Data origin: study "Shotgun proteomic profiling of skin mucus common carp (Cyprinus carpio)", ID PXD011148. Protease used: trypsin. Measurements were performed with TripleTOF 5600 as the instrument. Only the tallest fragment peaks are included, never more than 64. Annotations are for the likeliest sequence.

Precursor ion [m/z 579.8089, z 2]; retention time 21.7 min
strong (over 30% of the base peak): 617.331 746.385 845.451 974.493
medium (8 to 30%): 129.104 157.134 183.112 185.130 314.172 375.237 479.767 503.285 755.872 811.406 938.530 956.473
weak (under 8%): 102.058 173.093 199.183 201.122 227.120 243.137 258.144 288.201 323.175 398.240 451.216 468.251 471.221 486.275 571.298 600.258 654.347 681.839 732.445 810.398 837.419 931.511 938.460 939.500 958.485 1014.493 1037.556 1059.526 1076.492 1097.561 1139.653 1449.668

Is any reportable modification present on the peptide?
No.

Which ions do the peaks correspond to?
288.20 is y2; 375.24 is y3; 503.29 is y4; 617.33 is y5; 746.39 is y6; 845.45 is y7; 974.49 is y8; 185.13 is b2; 314.17 is b3; 486.28 is y4-NH3; 956.47 is y8-H2O; 157.13 is a2; 571.30 is precursor-NH3²⁺; 243.14 is int(LE); 471.22 is int(VENQ)

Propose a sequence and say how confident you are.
{"ALEVENQSLR": "very high"}